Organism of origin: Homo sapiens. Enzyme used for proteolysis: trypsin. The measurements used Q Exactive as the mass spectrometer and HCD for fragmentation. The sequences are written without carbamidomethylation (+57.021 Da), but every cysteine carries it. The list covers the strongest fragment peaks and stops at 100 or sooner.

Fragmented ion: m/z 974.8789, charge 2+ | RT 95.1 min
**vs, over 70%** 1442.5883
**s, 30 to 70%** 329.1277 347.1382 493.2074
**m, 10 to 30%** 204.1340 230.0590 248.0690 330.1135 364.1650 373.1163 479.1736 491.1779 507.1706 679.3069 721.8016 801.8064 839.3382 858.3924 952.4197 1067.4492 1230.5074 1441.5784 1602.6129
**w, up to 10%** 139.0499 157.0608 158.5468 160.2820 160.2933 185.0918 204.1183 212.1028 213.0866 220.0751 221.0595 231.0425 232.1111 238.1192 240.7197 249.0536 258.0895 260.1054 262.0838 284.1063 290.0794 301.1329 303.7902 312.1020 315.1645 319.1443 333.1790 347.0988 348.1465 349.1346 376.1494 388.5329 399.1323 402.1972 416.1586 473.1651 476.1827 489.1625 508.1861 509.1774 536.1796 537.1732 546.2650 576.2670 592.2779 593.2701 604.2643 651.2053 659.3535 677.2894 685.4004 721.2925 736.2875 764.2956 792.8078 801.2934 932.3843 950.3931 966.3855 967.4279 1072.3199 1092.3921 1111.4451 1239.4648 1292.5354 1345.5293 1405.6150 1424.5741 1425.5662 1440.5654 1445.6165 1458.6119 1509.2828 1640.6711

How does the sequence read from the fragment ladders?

The neutral mass is 1947.743 Da for the 2+ precursor at m/z 974.8789.

y series, C-terminal residue first, counted from water plus a proton (19.018):
y2 204.1340: +185.1162 = a gap consistent with G + K
y3 333.1790: +129.0450 = E
y4 493.2074: +160.0284 = C(+57.02)
y5 592.2779: +99.0705 = V
y6 679.3069: +87.0290 = S
y7 839.3382: +160.0313 = C(+57.02)
y8 952.4197: +113.0815 = L/I
y9 1067.4492: +115.0295 = D
y10 1230.5074: +163.0582 = Y
y11 1345.5293: +115.0219 = D
y12 1442.5883: +97.0590 = P
y13 1602.6129: +160.0246 = C(+57.02)
Subtract the last y ion from the whole peptide (MH+): 346.14 = an unread stretch

b series, N-terminal residue first, counted from a proton (1.007):
b2 248.0690: +247.0617 = a gap consistent with C(+57.02) + S
b3 347.1382: +99.0692 = V
b4 507.1706: +160.0324 = C(+57.02)

Partial sequence: <gap 247.0617>VCPDYDLCSVCE<gap 185.1162>. Any L could be I.

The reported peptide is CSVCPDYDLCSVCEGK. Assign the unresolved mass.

Gap 247.0617 -> C(cam)S (247.063)
Gap 185.1162 -> GK (185.116)
Calculated mass 1947.747 Da; observed 1947.743 Da.

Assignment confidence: 99%
Annotated peaks: y12 (1442.59), b3-18 (329.13), b3 (347.14), y4 (493.21), b2 (248.07), y13 (1602.61), y6 (679.31), y9 (1067.45), y7 (839.34), y8 (952.42), int. PDYD (491.18), y2 (204.13), y13^2 (801.81), y12^2 (721.80), b2-18 (230.06), y10 (1230.51), int. CPD (373.12), b4 (507.17), a4 (479.17), y5 (592.28), y3 (333.18), a2 (220.08), y11 (1345.53), int. VC (260.11), y13-18^2 (792.81), int. PDYDLC (764.30), int. PD (213.09), y3-18 (315.16), y12-17 (1425.57), a3 (319.14), int. PDYDL (604.26), y12-18 (1424.57), int. PDY (376.15), b9-18 (1092.39), int. PD-28 (185.09), y4-17 (476.18), b4-18 (489.16), int. VC-28 (232.11), int. CP (258.09), int. CEG (347.10), int. CPDY (536.18), int. CE (290.08), int. CE-28 (262.08)